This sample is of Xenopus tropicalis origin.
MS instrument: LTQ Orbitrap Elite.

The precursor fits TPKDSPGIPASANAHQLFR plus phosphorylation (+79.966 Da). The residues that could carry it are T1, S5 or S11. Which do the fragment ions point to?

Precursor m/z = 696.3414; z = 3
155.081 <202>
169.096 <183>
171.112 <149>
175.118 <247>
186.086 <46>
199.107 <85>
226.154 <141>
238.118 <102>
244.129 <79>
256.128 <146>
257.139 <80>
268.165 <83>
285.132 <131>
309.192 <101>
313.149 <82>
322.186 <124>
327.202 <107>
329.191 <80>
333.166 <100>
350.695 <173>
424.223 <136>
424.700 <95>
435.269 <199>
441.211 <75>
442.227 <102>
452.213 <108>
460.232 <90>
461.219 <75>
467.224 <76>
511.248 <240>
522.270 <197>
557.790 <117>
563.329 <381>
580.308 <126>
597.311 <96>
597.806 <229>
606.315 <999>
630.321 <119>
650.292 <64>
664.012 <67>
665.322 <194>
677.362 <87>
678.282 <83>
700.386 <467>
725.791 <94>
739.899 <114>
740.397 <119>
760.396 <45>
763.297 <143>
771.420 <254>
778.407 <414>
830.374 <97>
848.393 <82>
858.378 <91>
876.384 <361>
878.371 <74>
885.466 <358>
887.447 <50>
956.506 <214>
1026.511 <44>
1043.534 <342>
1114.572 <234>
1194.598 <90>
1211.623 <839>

The modified residue is S5: TPKDS[Phospho]PGIPASANAHQLFR. Ion evidence (b2 at 199.107, b3 at 327.202 and b4 at 442.227) fits S5, not T1. What is seen for y11^2+ at 606.315, b8 at 876.384 and y11 at 1211.623 fits S5 and does not fit S11.

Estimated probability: 98%
Interpreted peaks: 155.081: int. PG, 169.096: int. PA, 171.112: a2, 175.118: y1, 186.086: int. AN, 199.107: b2, 226.154: int. PK, 244.129: int. KD, 256.128: b5-H3PO4^2+, 268.165: int. PGI, 309.192: b3-H2O, 322.186: y2, 327.202: b3, 333.166: b7-H3PO4^2+, 350.695: y5^2+, 435.269: y3, 441.211: int. PASAN, 442.227: b4, 511.248: b5-H3PO4, 522.270: y9^2+, 557.790: y10^2+, 563.329: y4, 597.311: y11-H2O^2+, 597.806: y11-NH3^2+, 606.315: y11^2+, 665.322: b7-H3PO4, 700.386: y5, 739.899: y14^2+, 740.397: y14^2+ iso1, 763.297: b7, 771.420: y6, 778.407: b8-H3PO4, 848.393: a8, 858.378: b8-H2O, 876.384: b8, 885.466: y7, 956.506: y8, 1026.511: y9-NH3, 1043.534: y9, 1114.572: y10, 1194.598: y11-NH3, 1211.623: y11